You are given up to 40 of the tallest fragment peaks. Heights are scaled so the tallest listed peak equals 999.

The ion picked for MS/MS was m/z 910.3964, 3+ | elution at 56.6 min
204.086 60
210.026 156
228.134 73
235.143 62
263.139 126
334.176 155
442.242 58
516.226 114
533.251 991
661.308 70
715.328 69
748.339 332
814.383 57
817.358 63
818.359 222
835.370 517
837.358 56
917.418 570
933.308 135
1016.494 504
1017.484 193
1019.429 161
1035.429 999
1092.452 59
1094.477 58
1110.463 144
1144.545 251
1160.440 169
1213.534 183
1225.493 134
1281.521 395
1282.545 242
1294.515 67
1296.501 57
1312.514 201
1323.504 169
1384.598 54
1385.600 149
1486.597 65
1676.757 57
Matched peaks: {"228.134": "internal VQ", "516.226": "y4-NH3", "533.251": "y4", "661.308": "y5", "748.339": "y6", "817.358": "y7-H2O", "818.359": "b8", "835.370": "y7", "917.418": "b9", "1016.494": "b10", "1035.429": "y8-H2O", "1092.452": "y9-H2O", "1110.463": "y9", "1144.545": "b11", "1225.493": "y10", "1294.515": "y11-H2O", "1312.514": "y11", "1676.757": "b16"}
Best hit: TTGGKDEEVVQC(+57.02)LSDGW(+31.99)SSQPTC(+57.02)R, 90%
Modified residues: carbamidomethylation on C12, dioxidation on W17 and carbamidomethylation on C23; Monoisotopic mass: 2728.1705 Da; Precursor mass error: -1.1 ppm; Share of listed intensity explained: 65%; Backbone bonds with an ion: 12 of 23; Organism: Homo sapiens; Neutral mass: 2728.167 Da; Stretches of unproven order: T1-E8, C12-L13, P21-R24

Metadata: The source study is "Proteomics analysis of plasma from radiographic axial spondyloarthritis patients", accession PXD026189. Sample species: Homo sapiens. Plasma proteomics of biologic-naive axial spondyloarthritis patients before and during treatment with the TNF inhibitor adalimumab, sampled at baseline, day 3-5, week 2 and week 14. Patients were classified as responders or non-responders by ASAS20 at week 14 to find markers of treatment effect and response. Sample details: material: depleted plasma; treatment: adalimumab; clinical group: axial spondyloarthritis, non-responder. Enzymatic digestion was performed using trypsin. The instrument in this experiment was Q Exactive HF.